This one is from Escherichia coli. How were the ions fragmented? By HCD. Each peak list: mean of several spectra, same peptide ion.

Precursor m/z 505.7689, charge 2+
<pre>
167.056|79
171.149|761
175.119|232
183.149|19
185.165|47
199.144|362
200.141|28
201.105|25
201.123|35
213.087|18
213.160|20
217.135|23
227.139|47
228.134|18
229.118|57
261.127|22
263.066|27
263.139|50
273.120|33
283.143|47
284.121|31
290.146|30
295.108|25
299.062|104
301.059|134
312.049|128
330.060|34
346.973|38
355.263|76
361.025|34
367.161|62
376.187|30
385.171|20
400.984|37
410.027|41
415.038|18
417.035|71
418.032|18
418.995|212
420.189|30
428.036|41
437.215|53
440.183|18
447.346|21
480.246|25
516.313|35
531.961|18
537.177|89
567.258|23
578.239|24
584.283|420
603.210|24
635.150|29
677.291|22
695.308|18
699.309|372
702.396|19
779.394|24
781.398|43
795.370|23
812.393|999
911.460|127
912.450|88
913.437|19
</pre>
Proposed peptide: VVLDFFDR - 99%
Modified residues: none
Peak assignments:
mz,ion
175.119,y1
290.146,y2
437.215,y3
584.283,y4
699.309,y5
812.393,y6
911.460,y7
199.144,b2
273.120,y2-NH3
420.189,y3-NH3
567.258,y4-NH3
795.370,y6-NH3
171.149,a2
185.165,internal-VL-CO
201.123,internal-LD-CO
213.160,internal-VL
229.118,internal-LD
376.187,internal-LDF
912.450,y7 13C